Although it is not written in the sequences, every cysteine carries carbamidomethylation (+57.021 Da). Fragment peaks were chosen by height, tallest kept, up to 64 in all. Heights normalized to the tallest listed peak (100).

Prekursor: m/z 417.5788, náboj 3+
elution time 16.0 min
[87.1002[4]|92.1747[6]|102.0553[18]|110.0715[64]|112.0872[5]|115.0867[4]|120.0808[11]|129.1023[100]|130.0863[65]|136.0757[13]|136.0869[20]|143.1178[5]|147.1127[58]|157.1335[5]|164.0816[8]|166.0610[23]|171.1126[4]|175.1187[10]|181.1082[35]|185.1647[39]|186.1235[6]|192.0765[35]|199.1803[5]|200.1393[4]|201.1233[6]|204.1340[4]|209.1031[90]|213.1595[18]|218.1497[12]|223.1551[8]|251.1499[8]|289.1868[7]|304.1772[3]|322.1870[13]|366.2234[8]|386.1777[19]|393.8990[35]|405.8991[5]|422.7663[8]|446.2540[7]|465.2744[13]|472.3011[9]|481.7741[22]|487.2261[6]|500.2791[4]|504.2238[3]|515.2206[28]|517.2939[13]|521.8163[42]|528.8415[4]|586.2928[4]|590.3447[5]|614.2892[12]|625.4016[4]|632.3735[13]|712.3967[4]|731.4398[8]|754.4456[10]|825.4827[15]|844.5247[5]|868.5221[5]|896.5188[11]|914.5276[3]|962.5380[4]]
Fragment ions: y1 +K 147.11, y2 +A 218.15, y3 +A 289.19, y8^2 465.27, y9^2 +L 521.82, y10^2 +H 590.34, y10^3 393.90, b2 +AH 209.10, b3 +L 322.19, b8 962.54, b8^2 481.77, b9^2 +A 517.29, y1-H2O 129.10, y1-NH3 130.09, y2-H2O 200.14, y2-NH3 201.12, b3-H2O 304.18, a2 181.11, int(HL-CO) 223.16, int(HL) 251.15, imm(E) 102.06, imm(H) 110.07, imm(R-NH3) 112.09
Proposed peptide: AHLIRLEEAAK (prob. 99%)
Calculated mass: 1249.7143 Da
Share of listed intensity explained: 60%
Cleavages seen: 6 of 10
Protein match: Threonine--tRNA ligase (thrS, B6EN34)
Location: 231-241

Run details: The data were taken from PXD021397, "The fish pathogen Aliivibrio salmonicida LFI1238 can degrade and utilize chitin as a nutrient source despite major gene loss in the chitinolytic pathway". The sample was taken from Aliivibrio salmonicida LFI1238. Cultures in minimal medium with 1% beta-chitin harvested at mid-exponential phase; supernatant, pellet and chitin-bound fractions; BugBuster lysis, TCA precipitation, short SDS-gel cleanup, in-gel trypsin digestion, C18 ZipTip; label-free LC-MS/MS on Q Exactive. Recorded for this sample: strain: LFI1238; medium: minimal medium with 1% beta-chitin as sole carbon source; time: mid-exponential phase. Digestion was done with trypsin. The instrument in this experiment was Q Exactive; ions were fragmented by HCD.